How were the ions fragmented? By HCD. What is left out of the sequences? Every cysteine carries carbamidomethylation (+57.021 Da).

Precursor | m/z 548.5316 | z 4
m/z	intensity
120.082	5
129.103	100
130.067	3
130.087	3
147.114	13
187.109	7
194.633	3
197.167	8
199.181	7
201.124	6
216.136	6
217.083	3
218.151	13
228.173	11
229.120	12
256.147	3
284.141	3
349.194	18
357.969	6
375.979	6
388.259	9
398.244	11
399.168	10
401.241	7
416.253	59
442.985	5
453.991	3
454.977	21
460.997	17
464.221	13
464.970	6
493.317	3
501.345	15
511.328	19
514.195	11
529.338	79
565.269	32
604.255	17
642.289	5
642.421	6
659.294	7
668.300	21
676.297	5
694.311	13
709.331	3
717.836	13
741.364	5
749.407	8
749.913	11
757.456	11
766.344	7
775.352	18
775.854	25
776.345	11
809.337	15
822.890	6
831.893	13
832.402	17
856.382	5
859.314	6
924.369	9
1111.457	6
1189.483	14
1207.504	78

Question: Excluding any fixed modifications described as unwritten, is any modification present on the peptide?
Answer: No modifications to list.

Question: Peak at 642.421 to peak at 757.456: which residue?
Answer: The gap comes to 115.035. The residue that fits is aspartate (D), residue mass 115.027.

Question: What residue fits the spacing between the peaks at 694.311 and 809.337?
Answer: Gap of 115.026 observed, consistent with residue mass 115.027 for aspartate (D).

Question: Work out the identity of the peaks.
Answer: 129.10 -> y1-H2O, 529.34 -> b5, 1207.50 -> y10, 416.25 -> b4, 565.27 -> y5, 775.85 -> y13++ isotope, 668.30 -> y11++, 511.33 -> b5-H2O, 349.19 -> y3, 775.35 -> y13++, 604.26 -> y10++, 832.40 -> y14++ isotope, 501.35 -> a5, 809.34 -> y7, 1189.48 -> y10-H2O, 147.11 -> y1, 218.15 -> y2, 464.22 -> y4, 717.84 -> y12++, 831.89 -> y14++, 694.31 -> y6, 229.12 -> internal-LD, 757.46 -> b7, 398.24 -> b4-H2O, 228.17 -> internal-VK, 514.20 -> internal-PWDD, 749.91 -> b13++ isotope, 399.17 -> internal-PWD, 924.37 -> y8, 388.26 -> a4, 749.41 -> b13++, 766.34 -> y13-H2O++, 659.29 -> y11-H2O++, 401.24 -> internal-SSIL, 201.12 -> y2-NH3, 216.14 -> b2, 822.89 -> y14-H2O++, 642.42 -> b6, 676.30 -> y6-H2O, 709.33 -> y12-NH3++, 284.14 -> internal-PW, 217.08 -> internal-TD, 256.15 -> internal-PW-CO, 130.09 -> y1-NH3

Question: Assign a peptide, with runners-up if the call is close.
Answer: KSSILLDVKPWDDETDMAK
Certainty: 0.99
Other contenders: none found

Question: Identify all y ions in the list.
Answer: y1, y2, y3, y4, y5, y6, y7, y8, y10, y11, y12, y13 and y14.

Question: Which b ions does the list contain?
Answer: b2, b4, b5, b6, b7 and b13.